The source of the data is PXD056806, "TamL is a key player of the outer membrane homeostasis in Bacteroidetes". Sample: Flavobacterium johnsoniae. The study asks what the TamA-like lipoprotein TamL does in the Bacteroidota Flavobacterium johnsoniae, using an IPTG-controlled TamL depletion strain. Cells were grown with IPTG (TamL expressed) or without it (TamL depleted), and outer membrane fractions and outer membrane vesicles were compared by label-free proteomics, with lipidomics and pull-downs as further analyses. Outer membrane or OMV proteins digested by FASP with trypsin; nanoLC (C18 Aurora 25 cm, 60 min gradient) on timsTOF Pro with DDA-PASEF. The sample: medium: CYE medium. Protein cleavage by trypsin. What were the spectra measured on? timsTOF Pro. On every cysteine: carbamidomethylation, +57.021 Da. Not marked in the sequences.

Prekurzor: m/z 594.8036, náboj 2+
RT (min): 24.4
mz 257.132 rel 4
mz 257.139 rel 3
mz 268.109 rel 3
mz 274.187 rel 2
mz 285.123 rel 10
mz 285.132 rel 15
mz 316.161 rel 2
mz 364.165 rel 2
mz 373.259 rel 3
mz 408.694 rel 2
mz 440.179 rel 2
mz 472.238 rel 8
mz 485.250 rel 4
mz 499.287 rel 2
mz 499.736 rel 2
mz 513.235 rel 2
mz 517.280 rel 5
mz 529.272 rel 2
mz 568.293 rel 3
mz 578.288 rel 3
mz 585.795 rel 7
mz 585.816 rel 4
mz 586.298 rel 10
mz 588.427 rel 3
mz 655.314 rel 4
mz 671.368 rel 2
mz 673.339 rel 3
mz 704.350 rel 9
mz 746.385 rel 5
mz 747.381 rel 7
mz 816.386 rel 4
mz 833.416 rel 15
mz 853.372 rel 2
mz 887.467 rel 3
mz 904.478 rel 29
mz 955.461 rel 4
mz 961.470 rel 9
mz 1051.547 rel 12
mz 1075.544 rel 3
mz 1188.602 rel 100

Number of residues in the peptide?
Length: 11 residues.

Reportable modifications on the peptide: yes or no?
Modifications to report: none.

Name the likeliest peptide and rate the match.
HFSLTSPNASK
Est. probability: 99%

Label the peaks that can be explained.
a2 257.139 | b2 285.132 | b4 485.250 | b10-17^2+ 513.235 | b5-18 568.293 | precursor-18^2+ 585.795 | b5 586.298 | b6-18 655.314 | b6 673.339 | y7 704.350 | y9 904.478 | b9 955.461 | y10 1051.547 | precursor 1188.602

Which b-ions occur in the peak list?
b2, b4, b5, b6 and b9.

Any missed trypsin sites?
None present.

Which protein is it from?
Iron complex outermembrane recepter protein (SAMN05444388_10372, A0A1M5KGD8), residues 286 to 296.

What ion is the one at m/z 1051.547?
The peak at m/z 1051.547 is the ion y10, which here means the last 10 residues (FSLTSPNASK), charge 1+.